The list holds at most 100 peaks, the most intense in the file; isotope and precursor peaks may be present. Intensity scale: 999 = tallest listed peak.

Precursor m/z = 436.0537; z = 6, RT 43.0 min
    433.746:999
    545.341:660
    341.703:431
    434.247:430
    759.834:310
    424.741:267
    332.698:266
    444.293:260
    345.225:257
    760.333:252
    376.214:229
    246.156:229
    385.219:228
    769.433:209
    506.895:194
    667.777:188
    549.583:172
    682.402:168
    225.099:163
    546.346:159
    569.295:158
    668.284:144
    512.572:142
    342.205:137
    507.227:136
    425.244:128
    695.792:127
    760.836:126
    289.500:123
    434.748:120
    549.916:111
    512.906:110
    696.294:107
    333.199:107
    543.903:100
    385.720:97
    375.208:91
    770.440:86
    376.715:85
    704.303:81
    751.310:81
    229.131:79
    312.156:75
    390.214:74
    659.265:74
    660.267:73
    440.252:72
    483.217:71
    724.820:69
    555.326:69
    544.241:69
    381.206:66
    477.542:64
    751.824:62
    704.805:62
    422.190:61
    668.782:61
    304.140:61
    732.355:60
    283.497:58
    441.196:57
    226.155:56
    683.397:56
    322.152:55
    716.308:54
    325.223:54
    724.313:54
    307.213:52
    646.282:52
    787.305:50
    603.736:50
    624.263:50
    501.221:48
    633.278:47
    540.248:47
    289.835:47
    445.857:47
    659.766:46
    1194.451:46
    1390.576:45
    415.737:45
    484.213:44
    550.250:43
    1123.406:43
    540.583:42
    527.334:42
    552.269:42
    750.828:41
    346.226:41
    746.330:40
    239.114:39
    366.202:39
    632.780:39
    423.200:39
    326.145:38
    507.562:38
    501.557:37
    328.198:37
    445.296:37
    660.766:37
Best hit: KPVDEYKDC[Cysteinyl]HLAQVPSHTVVAR (confidence 85%)
Molecular formula: C112H179N33O35S2
Intensity explained: 80%
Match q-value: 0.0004
Source protein: Serotransferrin (TF, P02787)
Position in protein: 252-273
Organism: Homo sapiens
Measured neutral mass: 2610.279 Da
Residues the ladder does not order: K1-P2, K7-H10, A21-R22
Fragment ions: internal-SH = 225.10; b2 = 226.16; y2-NH3 = 229.13; internal-HT = 239.11; y2 = 246.16; y8+++ = 289.50; y8+++ isotope = 289.84; internal-PSH-H2O = 304.14; b3-H2O = 307.21; internal-PVD = 312.16; internal-PSH = 322.15; b3 = 325.22; internal-SHT = 326.15; y3-NH3 = 328.20; y6-H2O++ = 332.70; y6-H2O++ isotope = 333.20; y6++ = 341.70; y6++ isotope = 342.21; y3 = 345.23; y3 isotope = 346.23; y7-H2O++ = 376.21; y7-H2O++ isotope = 376.72; y7++ = 385.22; y7++ isotope = 385.72; internal-PSHT = 423.20; y8-H2O++ = 424.74; y8-H2O++ isotope = 425.24; y8++ = 433.75; y8++ isotope = 434.25; y8++ 2nd isotope = 434.75; b4 = 440.25; internal-PVDE = 441.20; y4 = 444.29; y4 isotope = 445.30; b11+++ = 483.22; b12+++ = 506.90; b12+++ isotope = 507.23; b12+++ 2nd isotope = 507.56; y5-H2O = 527.33; y5 = 545.34; y5 isotope = 546.35; b13+++ = 549.58; b13+++ isotope = 549.92; b13+++ 2nd isotope = 550.25; b5-NH3 = 552.27; b5 = 569.30; b10-NH3++ = 659.27; b10-NH3++ isotope = 659.77; b10-NH3++ 2nd isotope = 660.27; b10-NH3++ 3rd isotope = 660.77; b10++ = 667.78; b10++ isotope = 668.28; b10++ 2nd isotope = 668.78; y6 = 682.40; b11++ = 724.31; b11++ isotope = 724.82; b6 = 732.36; b12-H2O++ = 750.83; b12++ = 759.83; b12++ isotope = 760.33; b12++ 2nd isotope = 760.84; y7 = 769.43; y7 isotope = 770.44

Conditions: The sample comes from Homo sapiens. enzyme=trypsin. How were the ions fragmented? By HCD.